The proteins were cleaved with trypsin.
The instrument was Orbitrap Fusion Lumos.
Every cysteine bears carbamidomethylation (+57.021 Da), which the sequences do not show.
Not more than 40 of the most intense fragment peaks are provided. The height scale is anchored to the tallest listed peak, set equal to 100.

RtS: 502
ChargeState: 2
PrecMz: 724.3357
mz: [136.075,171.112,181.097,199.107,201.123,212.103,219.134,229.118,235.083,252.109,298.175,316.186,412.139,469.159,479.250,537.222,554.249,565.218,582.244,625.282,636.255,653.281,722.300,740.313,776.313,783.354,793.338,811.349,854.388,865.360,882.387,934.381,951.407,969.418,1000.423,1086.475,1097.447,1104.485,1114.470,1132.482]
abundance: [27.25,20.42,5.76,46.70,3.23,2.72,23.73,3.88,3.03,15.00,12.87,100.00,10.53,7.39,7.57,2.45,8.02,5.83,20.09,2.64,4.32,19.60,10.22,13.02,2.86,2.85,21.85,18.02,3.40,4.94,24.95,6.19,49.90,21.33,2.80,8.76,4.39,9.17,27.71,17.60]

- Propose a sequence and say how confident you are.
  NHCGIASAASYPTV - 99%

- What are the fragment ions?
  y3 = 316.186; b10-18 = 951.407; int. PT = 199.107; b11-18 = 1114.470; immonium Y = 136.075; b9 = 882.387; y2 = 219.134; b8-18 = 793.338; b10 = 969.418; int. GI = 171.112; b5 = 582.244; b6 = 653.281; b8 = 811.349; b11 = 1132.482; b2 = 252.109; b7 = 740.313; y3-18 = 298.175; b3 = 412.139; b7-18 = 722.300; a11 = 1104.485; a5 = 554.249; y4 = 479.250; b4 = 469.159; b5-17 = 565.218; int. PT-18 = 181.097; b9-17 = 865.360; b6-17 = 636.255; a9 = 854.388; y2-18 = 201.123; b2-17 = 235.083; a8 = 783.354; a6 = 625.282

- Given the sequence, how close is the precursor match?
  Since the calculated m/z is 724.3354, the error works out to +0.5 ppm.